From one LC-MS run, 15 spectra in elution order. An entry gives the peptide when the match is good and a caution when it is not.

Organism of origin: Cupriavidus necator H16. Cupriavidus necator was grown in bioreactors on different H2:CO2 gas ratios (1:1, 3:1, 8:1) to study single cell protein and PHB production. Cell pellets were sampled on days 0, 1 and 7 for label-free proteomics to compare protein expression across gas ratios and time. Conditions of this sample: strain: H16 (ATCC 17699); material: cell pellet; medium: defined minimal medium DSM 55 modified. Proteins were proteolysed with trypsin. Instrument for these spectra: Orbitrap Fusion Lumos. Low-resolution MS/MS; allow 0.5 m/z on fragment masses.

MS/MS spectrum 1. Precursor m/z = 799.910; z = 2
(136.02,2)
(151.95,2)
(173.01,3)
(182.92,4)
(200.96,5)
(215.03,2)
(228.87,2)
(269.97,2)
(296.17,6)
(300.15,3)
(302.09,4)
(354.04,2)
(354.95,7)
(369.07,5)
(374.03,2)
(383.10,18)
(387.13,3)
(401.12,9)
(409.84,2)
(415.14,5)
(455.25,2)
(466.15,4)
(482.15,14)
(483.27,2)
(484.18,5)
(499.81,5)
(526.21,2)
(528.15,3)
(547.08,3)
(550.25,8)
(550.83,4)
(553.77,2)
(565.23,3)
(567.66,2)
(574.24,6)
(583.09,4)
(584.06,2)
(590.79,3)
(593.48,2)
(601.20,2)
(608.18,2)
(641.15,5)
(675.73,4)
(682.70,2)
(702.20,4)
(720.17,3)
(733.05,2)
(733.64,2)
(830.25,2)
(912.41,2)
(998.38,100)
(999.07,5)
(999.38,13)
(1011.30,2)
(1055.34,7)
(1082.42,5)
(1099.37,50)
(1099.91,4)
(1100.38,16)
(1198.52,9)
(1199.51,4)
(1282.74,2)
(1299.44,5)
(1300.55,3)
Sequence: ADLTVTPAQQAEAQR - 99%
Marked peaks: 998.38 [y9], 1099.37 [y10], 383.10 [b4-H2O], 482.15 [b5-H2O], 1198.52 [y11], 401.12 [b4], 550.25 [y10++], 574.24 [y5], 1082.42 [y10-NH3], 499.81 [y9++], 583.09 [b6-H2O], 702.20 [y6], 1199.51 [y11 M+1], 300.15 [b3], 830.25 [y7], 601.20 [b6], 483.27 [b5-H2O M+1], 584.06 [b6-H2O M+1], 374.03 [y3]

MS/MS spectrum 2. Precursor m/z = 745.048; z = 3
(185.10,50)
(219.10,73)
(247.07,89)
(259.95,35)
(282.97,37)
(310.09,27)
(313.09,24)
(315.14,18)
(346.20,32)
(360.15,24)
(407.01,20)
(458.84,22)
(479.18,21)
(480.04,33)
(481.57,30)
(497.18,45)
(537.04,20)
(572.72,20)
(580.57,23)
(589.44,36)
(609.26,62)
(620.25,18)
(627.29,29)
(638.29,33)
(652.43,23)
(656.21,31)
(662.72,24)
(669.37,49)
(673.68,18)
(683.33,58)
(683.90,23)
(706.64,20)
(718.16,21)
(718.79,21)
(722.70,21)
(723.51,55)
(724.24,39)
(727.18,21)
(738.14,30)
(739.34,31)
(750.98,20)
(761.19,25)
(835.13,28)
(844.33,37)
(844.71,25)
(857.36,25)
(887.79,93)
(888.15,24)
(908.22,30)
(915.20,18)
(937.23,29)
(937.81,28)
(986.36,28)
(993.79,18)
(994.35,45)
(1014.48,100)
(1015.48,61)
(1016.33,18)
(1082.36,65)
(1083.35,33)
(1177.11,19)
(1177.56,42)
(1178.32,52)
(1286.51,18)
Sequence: LAPGGTLAVQM[Oxidation]PDNLEEPAHR via the M+1 peak - 70%
Marked peaks: 609.26 [y5], 683.33 [y19+++], 185.10 [b2], 497.18 [b6], 1177.56 [y10], 589.44 [y10++], 480.04 [y4], 662.72 [y11++], 727.18 [y12++], 479.18 [b6-H2O]

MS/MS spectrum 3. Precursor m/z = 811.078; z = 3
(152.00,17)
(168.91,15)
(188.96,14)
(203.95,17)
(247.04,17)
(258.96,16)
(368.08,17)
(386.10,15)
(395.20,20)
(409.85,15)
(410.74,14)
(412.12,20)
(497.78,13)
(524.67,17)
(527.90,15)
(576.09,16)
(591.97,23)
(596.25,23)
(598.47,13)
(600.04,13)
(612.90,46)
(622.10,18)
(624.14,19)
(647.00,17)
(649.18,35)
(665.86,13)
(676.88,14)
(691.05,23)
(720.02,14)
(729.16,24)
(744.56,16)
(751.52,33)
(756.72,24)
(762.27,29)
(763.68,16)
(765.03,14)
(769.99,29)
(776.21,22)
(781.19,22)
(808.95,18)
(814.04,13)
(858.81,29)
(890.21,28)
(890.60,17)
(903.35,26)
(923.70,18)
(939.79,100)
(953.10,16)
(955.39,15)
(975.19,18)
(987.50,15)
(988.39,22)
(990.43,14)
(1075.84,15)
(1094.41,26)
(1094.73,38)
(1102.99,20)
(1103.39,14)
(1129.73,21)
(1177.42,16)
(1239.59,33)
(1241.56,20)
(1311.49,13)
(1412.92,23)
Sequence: PQQQAAVGPDKAYADQLAAGQFR via the M+1 peak - 35%
Marked peaks: 939.79 [y18++], 649.18 [y6], 1239.59 [y11], 890.21 [y8], 596.25 [b12++ or a6], 988.39 [y9-NH3], 1102.99 [y21++], 624.14 [b6], 975.19 [y19++ or b10-NH3], 720.02 [y13++]

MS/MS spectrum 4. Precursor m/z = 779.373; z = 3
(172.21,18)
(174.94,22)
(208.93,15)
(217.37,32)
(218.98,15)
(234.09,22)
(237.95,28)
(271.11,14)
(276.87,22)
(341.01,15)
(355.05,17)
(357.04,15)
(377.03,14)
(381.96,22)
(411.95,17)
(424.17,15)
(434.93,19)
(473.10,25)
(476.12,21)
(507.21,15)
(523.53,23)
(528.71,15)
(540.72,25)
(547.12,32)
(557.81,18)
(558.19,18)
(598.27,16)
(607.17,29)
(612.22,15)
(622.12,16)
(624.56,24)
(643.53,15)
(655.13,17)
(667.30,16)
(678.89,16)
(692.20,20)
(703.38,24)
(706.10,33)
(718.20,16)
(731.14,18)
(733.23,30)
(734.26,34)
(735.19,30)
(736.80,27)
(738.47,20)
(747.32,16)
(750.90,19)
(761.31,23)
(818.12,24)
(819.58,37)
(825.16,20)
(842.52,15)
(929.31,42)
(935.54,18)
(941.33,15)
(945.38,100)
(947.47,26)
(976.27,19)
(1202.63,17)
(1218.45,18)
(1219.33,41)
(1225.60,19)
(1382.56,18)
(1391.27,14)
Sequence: AM[Oxidation]YPDHPYGVAATPDSVASITR via the M+1 peak - 99%
Marked peaks: 945.38 [y9], 929.31 [y18++], 706.10 [y20+++], 547.12 [y5], 733.23 [y7], 473.10 [y9++], 174.94 [y1], 381.96 [b3], 476.12 [y4], 731.14 [b6], 1218.45 [b11], 218.98 [b2]

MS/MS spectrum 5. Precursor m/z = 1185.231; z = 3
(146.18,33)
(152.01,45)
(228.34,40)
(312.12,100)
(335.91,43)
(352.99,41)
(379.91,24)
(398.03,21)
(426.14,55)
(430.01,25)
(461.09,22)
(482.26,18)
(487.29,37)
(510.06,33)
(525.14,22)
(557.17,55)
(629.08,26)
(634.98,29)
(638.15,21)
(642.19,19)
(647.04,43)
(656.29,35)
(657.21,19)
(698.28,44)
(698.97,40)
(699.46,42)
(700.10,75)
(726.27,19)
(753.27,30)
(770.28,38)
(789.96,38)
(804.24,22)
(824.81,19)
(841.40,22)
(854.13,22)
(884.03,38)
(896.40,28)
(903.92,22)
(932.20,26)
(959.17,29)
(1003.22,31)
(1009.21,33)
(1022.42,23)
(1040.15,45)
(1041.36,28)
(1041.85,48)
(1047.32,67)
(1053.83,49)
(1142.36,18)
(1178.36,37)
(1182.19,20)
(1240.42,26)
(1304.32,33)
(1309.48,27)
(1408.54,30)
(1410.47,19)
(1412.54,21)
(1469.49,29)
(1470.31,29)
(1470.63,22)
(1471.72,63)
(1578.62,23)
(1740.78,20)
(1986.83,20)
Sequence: SSSATTAAPATVPSAEPGSSDIVPETTAEAAPN[Deamidated]GSPAR - 55%
Marked peaks: 770.28 [y8], 487.29 [y5], 753.27 [y8-NH3], 1470.31 [y15 M+1], 1469.49 [y15], 430.01 [y4], 841.40 [y9], 1142.36 [y12 or b13]

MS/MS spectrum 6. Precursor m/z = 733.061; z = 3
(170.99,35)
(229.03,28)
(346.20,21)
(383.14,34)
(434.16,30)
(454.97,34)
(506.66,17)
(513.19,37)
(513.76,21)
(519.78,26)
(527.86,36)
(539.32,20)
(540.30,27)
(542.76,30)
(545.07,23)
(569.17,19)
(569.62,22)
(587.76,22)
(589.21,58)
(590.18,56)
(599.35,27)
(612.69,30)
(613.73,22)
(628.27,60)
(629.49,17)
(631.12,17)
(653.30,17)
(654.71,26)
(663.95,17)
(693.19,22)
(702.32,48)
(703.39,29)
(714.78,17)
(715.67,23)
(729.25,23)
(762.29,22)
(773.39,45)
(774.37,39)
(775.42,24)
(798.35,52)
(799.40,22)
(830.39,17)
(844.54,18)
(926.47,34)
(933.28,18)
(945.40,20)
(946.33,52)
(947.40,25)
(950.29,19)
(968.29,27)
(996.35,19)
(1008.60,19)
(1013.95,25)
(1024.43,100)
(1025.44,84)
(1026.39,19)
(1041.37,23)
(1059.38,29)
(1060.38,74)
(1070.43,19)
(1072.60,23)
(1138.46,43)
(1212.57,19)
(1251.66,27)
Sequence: AVLVRPDGSEINGDALTELAR via the M+1 peak - 98%
Marked peaks: 1024.43 [b10], 589.21 [y5], 702.32 [y6], 773.39 [y7], 513.19 [b10++], 170.99 [b2], 383.14 [b4], 1059.38 [y10], 703.39 [y6 M+1], 229.03 [y2-NH3], 1251.66 [b12], 654.71 [b13++], 1013.95 [y19++], 539.32 [b5], 945.40 [y9], 569.17 [b11++]

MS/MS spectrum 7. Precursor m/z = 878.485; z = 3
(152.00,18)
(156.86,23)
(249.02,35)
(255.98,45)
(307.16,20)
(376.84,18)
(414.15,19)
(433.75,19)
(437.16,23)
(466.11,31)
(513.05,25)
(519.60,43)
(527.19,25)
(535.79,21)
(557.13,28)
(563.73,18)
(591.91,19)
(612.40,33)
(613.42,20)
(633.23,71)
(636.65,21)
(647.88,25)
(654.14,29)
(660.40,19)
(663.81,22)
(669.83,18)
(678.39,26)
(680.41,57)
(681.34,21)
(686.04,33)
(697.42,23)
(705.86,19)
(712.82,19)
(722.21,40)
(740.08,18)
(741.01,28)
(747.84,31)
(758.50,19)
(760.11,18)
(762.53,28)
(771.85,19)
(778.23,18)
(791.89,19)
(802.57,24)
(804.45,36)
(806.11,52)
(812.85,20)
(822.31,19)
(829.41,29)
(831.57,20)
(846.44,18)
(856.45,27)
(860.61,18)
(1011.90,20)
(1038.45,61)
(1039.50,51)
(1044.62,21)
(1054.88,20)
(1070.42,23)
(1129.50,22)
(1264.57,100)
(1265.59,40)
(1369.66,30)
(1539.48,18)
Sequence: TM[Oxidation]ADKPIILALANPEPEIRPEVAK via the M+1 peak - 50%
Marked peaks: 1264.57 [y11], 633.23 [y11++], 1038.45 [y9], 806.11 [b22+++], 519.60 [y9++], 1265.59 [y11 M+1], 249.02 [b2], 697.42 [b19+++], 1070.42 [b10], 535.79 [b10++], 771.85 [y21+++], 660.40 [b6], 846.44 [b16++]

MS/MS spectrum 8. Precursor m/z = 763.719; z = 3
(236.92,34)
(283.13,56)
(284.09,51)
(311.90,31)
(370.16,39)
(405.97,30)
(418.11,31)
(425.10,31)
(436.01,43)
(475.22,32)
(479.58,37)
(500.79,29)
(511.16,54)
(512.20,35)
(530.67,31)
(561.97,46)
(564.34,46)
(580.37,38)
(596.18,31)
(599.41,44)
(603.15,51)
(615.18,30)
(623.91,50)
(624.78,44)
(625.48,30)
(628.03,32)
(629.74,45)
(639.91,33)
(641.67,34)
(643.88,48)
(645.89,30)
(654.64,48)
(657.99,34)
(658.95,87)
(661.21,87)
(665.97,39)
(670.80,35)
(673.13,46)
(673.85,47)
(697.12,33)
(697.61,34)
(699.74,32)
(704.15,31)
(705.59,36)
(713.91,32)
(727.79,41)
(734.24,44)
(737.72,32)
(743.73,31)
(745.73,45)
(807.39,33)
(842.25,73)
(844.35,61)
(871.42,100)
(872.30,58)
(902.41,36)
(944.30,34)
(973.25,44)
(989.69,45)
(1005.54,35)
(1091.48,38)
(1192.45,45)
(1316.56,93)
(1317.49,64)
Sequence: AGLQGLDM[Oxidation]GIPQGYPDYVLHK via the M+1 peak - 40%
Marked peaks: 871.42 [y7], 1316.56 [y11], 658.95 [y11++], 1317.49 [y11 M+1], 872.30 [y7 M+1], 599.41 [b12++], 370.16 [b4], 1091.48 [y9], 628.03 [b13++], 743.73 [y13++]

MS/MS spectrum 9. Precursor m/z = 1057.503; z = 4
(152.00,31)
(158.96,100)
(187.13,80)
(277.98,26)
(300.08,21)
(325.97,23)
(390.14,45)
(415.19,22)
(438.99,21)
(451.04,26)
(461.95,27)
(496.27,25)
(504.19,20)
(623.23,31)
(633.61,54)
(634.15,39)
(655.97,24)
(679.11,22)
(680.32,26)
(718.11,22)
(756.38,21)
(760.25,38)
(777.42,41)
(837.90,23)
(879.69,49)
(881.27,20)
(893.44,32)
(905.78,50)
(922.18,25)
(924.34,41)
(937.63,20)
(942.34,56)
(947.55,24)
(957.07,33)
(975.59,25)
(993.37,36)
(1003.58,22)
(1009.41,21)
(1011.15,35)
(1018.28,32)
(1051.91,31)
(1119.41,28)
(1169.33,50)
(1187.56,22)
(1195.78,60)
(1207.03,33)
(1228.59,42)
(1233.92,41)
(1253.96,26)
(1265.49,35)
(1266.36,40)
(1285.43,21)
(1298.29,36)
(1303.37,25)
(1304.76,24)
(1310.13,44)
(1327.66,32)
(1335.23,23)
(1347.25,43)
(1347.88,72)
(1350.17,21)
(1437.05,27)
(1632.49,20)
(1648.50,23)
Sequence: SVLDQVAQTLGQHQDVSAN[Deamidated]VVGHTDSTGNPNYNM[Oxidation]QLSQR via the M+1 peak - 35%; alternatively SVLDQVAQTLGQHQDVSANVVGHTDSTGNPNYN[Deamidated]M[Oxidation]QLSQR via the M+1 peak - 15%; alternatively SVLDQVAQTLGQHQDVSANVVGHTDSTGNPNYNM[Oxidation]QLSQR via the M+2 peak - 10%; alternatively SVLDQVAQTLGQHQDVSANVVGHTDSTGN[Deamidated]PNYNM[Oxidation]QLSQR via the M+1 peak - 10%
A deamidated peptide is hard to tell from a heavier isotope of the unmodified one.
Marked peaks (best match): 158.96 [a2], 187.13 [b2], 1195.78 [y33+++], 942.34 [b9], 1169.33 [y9], 390.14 [y3], 1347.25 [y37+++], 1228.59 [y34+++], 1266.36 [y10], 1018.28 [y18++], 152.00 [y2++], 1253.96 [y23++], 1303.37 [y24++], 415.19 [b4], 300.08 [b3]

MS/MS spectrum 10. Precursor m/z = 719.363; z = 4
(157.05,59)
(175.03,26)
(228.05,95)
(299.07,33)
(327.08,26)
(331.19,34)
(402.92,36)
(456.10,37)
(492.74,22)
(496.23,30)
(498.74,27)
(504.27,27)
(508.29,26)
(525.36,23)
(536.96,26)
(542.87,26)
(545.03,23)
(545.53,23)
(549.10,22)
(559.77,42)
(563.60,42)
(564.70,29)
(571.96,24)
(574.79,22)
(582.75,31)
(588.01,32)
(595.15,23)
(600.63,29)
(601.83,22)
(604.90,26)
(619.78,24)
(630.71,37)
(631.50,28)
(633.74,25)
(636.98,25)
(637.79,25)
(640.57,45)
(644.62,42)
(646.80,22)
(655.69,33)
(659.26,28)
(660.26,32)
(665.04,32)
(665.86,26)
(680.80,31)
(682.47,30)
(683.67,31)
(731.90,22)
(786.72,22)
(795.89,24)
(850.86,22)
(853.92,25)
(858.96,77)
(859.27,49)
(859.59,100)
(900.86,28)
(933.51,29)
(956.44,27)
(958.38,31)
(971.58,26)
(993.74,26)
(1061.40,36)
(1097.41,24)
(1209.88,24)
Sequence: GVAAPAGTEGFDGGDVAAKTAEALLSGERR via the M+1 peak - 80%
Marked peaks: 228.05 [b3], 157.05 [b2], 859.27 [y26+++], 331.19 [y2], 299.07 [b4], 958.38 [b11 or y19++], 175.03 [y1], 786.72 [y15++]

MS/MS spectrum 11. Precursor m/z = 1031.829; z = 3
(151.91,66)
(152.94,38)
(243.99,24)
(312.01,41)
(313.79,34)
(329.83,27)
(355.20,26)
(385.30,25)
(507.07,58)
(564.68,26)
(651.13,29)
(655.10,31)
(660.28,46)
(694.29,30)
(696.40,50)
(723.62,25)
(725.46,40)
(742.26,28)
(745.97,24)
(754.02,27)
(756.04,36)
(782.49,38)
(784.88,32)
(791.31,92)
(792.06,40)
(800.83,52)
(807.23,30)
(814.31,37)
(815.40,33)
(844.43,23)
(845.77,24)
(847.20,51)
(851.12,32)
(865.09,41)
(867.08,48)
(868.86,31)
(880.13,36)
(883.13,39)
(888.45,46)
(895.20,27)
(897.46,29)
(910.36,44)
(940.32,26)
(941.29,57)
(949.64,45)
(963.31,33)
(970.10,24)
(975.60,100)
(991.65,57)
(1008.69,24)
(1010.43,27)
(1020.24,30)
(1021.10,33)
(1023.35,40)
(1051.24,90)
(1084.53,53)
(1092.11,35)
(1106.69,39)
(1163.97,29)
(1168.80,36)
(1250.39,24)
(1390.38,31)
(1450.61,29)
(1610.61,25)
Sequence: LQLQDLSNGDVTSLTDTANDEAPSFAANGK via the M+1 peak - 85%
Marked peaks: 791.31 [y8], 991.65 [y10], 1084.53 [b10], 1106.69 [y11], 851.12 [b16++], 694.29 [y7], 355.20 [b3], 844.43 [y9-H2O]

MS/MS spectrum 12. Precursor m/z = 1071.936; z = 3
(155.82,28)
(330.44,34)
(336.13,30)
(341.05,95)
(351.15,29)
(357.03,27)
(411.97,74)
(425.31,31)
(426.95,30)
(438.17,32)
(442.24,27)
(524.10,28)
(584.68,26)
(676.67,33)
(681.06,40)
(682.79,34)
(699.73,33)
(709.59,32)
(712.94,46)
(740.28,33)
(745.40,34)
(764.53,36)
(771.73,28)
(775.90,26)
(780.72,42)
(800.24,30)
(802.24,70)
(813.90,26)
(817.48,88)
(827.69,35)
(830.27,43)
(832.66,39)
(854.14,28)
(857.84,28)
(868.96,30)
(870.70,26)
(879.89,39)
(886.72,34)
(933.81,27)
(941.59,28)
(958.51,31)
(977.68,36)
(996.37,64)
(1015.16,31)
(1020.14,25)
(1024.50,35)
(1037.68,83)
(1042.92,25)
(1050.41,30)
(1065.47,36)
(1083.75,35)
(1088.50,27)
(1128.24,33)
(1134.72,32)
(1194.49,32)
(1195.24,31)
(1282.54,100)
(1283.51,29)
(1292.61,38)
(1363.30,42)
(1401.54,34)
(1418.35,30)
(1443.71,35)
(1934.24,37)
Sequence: LVQAPLSESLGVPVVVENVPGAGGNIAADKLAK via the M+1 peak - 50%
Marked peaks: 1282.54 [y14], 341.05 [b3], 411.97 [b4], 1065.47 [precursor-H2O+++], 1401.54 [y29++], 1128.24 [y12], 1194.49 [b12], 958.51 [y30+++], 1283.51 [y14 M+1], 854.14 [y18-NH3++], 1088.50 [y23++], 442.24 [y4-NH3], 1042.92 [b21++]

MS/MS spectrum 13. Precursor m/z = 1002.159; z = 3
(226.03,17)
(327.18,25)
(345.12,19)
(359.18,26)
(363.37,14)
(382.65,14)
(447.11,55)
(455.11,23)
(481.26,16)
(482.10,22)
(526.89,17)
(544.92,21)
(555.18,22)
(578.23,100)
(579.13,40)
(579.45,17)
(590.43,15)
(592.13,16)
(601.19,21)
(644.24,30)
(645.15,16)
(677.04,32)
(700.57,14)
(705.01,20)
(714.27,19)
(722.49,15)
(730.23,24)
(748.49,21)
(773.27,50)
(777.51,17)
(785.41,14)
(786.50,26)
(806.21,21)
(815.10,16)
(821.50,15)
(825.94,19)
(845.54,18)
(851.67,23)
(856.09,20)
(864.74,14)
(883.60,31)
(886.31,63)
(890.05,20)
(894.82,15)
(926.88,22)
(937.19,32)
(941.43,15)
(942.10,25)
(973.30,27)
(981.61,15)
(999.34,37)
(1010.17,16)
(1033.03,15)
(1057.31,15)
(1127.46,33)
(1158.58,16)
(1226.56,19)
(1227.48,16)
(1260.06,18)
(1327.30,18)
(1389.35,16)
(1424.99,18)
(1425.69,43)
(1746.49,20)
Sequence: TEQQNPQQENTYGASSIQILEGLEAVR via the M+1 peak - 85%
Marked peaks: 886.31 [y8], 773.27 [y7], 999.34 [y9], 1127.46 [y10], 937.19 [b8-NH3], 644.24 [y6], 601.19 [b5], 345.12 [y3], 645.15 [y6 M+1], 894.82 [y17-H2O++]

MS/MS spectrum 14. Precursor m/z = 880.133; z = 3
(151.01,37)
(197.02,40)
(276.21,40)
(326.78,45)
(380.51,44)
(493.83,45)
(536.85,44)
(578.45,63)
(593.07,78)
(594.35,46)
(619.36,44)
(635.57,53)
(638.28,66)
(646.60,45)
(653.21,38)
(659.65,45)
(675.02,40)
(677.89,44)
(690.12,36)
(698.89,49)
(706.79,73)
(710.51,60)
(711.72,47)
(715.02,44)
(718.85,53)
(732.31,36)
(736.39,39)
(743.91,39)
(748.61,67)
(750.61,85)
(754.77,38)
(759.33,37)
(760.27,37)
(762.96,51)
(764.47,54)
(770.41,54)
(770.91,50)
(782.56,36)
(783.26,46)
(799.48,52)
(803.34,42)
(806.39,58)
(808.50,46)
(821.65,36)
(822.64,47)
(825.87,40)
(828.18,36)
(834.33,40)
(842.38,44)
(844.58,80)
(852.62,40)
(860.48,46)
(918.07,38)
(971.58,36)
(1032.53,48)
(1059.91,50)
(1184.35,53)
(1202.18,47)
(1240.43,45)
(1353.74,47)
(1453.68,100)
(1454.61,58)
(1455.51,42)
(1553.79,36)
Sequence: unknown

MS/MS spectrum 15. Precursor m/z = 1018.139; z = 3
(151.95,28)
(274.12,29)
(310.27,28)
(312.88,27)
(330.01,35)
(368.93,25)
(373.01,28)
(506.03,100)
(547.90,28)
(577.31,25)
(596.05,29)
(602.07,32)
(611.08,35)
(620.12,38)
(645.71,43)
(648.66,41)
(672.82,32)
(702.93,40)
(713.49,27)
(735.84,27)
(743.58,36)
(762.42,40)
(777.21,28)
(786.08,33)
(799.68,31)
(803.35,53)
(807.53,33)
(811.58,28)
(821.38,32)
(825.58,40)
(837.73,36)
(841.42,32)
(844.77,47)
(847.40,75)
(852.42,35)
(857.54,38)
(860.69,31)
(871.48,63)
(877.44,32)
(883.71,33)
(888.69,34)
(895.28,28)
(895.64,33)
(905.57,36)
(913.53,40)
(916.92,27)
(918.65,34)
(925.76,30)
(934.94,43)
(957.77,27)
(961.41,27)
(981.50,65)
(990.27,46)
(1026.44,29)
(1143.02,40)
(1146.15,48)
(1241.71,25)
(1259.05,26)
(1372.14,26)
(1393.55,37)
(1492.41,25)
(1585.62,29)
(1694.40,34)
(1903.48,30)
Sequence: VASESSAGNLGAWSELVSEMGQVAANPDM[Oxidation]K via the M+1 peak - 60%
Marked peaks: 506.03 [y4], 803.35 [b9 or y15++], 762.42 [y7], 620.12 [y5], 1393.55 [y13], 1026.44 [b12-H2O], 368.93 [b4-H2O], 1492.41 [y14]